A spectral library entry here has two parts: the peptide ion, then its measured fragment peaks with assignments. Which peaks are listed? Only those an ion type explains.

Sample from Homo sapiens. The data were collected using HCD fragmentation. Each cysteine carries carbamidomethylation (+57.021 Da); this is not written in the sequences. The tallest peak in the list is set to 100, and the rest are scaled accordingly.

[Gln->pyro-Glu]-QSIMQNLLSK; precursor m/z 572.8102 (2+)
129.103; 33.8% y1-H2O
130.088; 21.0% y1-NH3
147.114; 33.3% y1
171.077; 2.6% a2
173.130; 2.1% int. SI-CO
181.063; 6.6% b2-H2O
199.072; 5.4% b2
199.182; 1.3% int. LL-CO
200.141; 8.7% int. NL-CO
201.125; 7.5% int. SI
216.136; 22.5% y2-H2O
217.120; 2.8% y2-NH3
227.176; 1.7% int. LL
228.136; 15.4% int. NL
234.147; 100.0% y2
243.111; 10.6% int. QN
245.133; 4.9% int. IM
260.109; 25.0% int. MQ
284.163; 24.4% a3
294.147; 46.3% b3-H2O
312.158; 70.2% b3
329.223; 5.6% y3-H2O
341.221; 17.0% int. NLL
342.710; 1.6% y6-H2O 2+
347.232; 52.7% y3
356.195; 16.4% int. QNL
374.151; 11.9% int. MQN
417.234; 5.0% y7 2+
428.256; 2.4% int. NLLS
443.199; 11.8% b4
460.229; 1.5% int. SIMQ
460.317; 24.1% y4
469.281; 2.2% int. QNLL
487.237; 7.7% int. IMQN
557.333; 13.5% y5-NH3
668.272; 2.2% b6-NH3
684.411; 24.4% y6-H2O
685.298; 7.7% b6
685.397; 65.1% y6-NH3
702.420; 71.2% y6
816.439; 7.0% y7-NH3
833.463; 41.7% y7
Conf.: confident, 99%

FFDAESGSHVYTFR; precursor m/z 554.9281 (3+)
110.072; 5.1% imm. H
120.082; 100.0% imm. F
136.077; 2.0% imm. Y
158.094; 1.4% y1-NH3
159.078; 10.3% int. DA-CO
173.093; 2.9% int. AE-CO
175.120; 6.3% y1
187.073; 10.1% int. DA
201.088; 3.3% int. AE
209.141; 1.4% int. HV-CO
225.100; 1.6% int. SH
235.109; 2.5% int. FD-CO
237.136; 1.2% int. HV
263.104; 5.7% int. FD
267.151; 38.7% a2
282.122; 1.0% int. GSH
295.146; 4.8% b2
298.106; 1.3% int. DAE-H2O
305.163; 1.3% y2-NH3
316.115; 4.9% int. DAE
322.189; 2.6% y2
334.142; 2.8% int. FDA
369.154; 2.1% int. SGSH
410.173; 4.0% b3
411.719; 5.3% y6 2+
423.238; 6.7% y3
455.236; 2.9% y7 2+
483.747; 3.4% y8 2+
518.259; 1.8% y9-H2O 2+
527.263; 12.5% y9 2+
582.779; 6.3% y10-H2O 2+
586.303; 21.0% y4
591.785; 5.7% y10 2+
627.303; 9.5% y11 2+
675.810; 3.1% y12-H2O 2+
676.314; 4.1% y12-H2O 2+ isotope
684.817; 19.5% y12 2+
758.347; 5.4% y13 2+
758.854; 6.5% y13 2+ isotope
822.432; 7.2% y6
909.463; 4.0% y7
966.486; 8.5% y8
1053.519; 11.8% y9
1182.563; 3.4% y10
1253.609; 1.3% y11
Conf.: confident, 99%

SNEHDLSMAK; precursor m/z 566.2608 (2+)
110.072; 35.8% imm. H
129.103; 100.0% y1-H2O
130.087; 74.9% y1-NH3
147.113; 86.4% y1
185.056; 27.0% b2-NH3
200.140; 23.2% y2-H2O
201.124; 18.4% y2-NH3
202.083; 76.2% b2
218.151; 69.9% y2
219.081; 6.1% int. SM
244.094; 8.4% int. NE
249.099; 22.8% int. EH-H2O
253.094; 36.1% int. HD
267.110; 21.6% int. EH
314.100; 8.9% b3-NH3
316.150; 4.7% int. DLS
331.126; 6.0% b3
349.192; 24.6% y3
364.127; 28.6% int. EHD-H2O
366.179; 4.6% int. HDL
382.136; 17.2% int. EHD
401.201; 26.5% y7 2+
436.226; 49.1% y4
440.191; 10.2% a4
456.719; 17.2% y8-H2O 2+
468.187; 24.0% b4
549.308; 60.9% y5
557.255; 5.3% p-H2O 2+
557.748; 17.1% p-NH3 2+
583.213; 56.3% b5
664.336; 69.2% y6
668.302; 9.6% a6
678.287; 18.6% b6-H2O
679.273; 6.0% b6-NH3
696.305; 36.7% b6
765.318; 52.6% b7-H2O
783.325; 37.8% b7
801.396; 69.1% y7
896.364; 23.9% b8-H2O
897.354; 16.7% b8-NH3
914.367; 9.7% b8
930.441; 20.1% y8
985.415; 6.0% b9
Conf.: confident, 99%